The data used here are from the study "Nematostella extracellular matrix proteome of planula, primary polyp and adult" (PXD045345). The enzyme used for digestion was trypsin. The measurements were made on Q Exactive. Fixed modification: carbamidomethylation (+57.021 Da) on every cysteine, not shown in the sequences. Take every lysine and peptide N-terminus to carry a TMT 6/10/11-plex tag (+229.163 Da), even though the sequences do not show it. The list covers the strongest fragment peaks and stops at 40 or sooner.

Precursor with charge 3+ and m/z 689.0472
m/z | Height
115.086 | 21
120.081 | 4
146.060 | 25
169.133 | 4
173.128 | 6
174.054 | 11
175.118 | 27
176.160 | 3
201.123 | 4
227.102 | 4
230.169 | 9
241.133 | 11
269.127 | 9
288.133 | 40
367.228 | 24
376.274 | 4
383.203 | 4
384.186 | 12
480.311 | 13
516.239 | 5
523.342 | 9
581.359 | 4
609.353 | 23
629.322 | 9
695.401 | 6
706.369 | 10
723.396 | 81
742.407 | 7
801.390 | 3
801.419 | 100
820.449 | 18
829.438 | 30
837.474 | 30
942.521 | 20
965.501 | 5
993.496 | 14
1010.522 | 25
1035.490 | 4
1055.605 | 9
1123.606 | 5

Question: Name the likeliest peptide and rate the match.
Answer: HIENPW(kyn)LISILDPER
Probability correct: 90%

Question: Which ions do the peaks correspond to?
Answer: internal IS-CO (173.128); y1+ (175.118); internal IS (201.123); internal PE (227.102); tag ion (230.169); internal PW(kyn) (288.133); b1+ (367.228); y3-H2O+ (383.203); y3-NH3+ (384.186); b2+ (480.311); y4+ (516.239); a3+ (581.359); b3+ (609.353); y5+ (629.322); a4+ (695.401); b4-NH3+ (706.369); b4+ (723.396); y6+ (742.407); b5+ (820.449); y7+ (829.438); y8+ (942.521); b6-NH3+ (993.496); b6+ (1010.522); y9+ (1055.605); b7+ (1123.606)

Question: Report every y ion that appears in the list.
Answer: y1, y4, y5, y6, y7, y8 and y9.